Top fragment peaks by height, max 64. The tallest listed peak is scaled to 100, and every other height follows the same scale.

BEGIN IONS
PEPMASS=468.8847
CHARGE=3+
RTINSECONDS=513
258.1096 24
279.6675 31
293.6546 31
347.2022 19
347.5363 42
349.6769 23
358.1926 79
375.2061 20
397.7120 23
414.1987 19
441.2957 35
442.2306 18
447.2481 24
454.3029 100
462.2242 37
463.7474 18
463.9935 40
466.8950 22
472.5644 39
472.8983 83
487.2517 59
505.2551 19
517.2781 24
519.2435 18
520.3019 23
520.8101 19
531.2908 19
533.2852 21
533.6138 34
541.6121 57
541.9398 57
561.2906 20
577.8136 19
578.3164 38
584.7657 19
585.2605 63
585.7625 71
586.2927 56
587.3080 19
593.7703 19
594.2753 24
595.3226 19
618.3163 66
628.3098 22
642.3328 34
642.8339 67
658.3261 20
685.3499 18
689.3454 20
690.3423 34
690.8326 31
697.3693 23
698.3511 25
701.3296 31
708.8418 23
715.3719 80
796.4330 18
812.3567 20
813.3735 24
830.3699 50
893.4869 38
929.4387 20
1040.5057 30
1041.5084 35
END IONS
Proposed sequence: GHETYQQVGEEK, probability 90%
Chemical formula: C59H89N17O23 | Matched intensity: 4% | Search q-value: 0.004 | Order not shown by the fragments: G1-Q6, G9-K12
Marked peaks: y4 462.2242, y6 689.3454, y5 561.2906

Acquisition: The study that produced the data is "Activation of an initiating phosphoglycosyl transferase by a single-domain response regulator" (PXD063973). Sample organism: Myxococcus xanthus DK 1622. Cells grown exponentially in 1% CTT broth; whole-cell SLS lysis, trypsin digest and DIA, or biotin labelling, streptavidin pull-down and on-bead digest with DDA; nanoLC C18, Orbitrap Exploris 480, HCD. Experimental condition: strain: DK1622 background; material: cells. Peptides were generated by digestion with trypsin. Acquisition: HCD on Orbitrap Exploris 480.